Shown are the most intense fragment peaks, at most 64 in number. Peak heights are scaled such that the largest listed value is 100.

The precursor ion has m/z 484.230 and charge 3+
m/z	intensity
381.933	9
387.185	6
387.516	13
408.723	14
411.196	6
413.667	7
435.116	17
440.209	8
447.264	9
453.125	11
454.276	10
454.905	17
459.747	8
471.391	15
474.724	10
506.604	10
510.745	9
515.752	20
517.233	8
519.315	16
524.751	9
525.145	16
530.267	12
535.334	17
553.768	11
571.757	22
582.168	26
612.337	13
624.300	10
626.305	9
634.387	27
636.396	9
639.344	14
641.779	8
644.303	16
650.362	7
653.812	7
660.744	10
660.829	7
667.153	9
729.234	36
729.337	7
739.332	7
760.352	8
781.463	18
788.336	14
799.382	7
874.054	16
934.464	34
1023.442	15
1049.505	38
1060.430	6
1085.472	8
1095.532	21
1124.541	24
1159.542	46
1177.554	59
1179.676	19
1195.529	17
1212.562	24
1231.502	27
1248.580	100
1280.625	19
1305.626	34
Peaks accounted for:
| m/z | ion |
|---|---|
| 535.334 | y(4) |
| 634.387 | y(5) +V |
| 781.463 | y(6) +F |
| 934.464 | y(7) +E[Cation:Al] |
| 524.751 | y(8) 2+ +N |
| 1177.554 | y(9) +E |
| 1248.580 | y(10) +A |
| 517.233 | b(5) |
| 515.752 | y(8)-H2O 2+ |
| 1159.542 | y(9)-H2O |
Candidate: TTAENEFVM[Oxidation]LKK plus an aluminium ion in place of three protons (+23.958 Da), site not determined (probable)

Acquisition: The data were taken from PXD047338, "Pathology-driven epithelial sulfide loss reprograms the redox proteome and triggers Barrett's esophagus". The analysed material came from Homo sapiens. Recorded for this sample: material: esophageal biopsy. Digestion was done with trypsin. Tandem mass spectra were obtained on timsTOF Pro 2.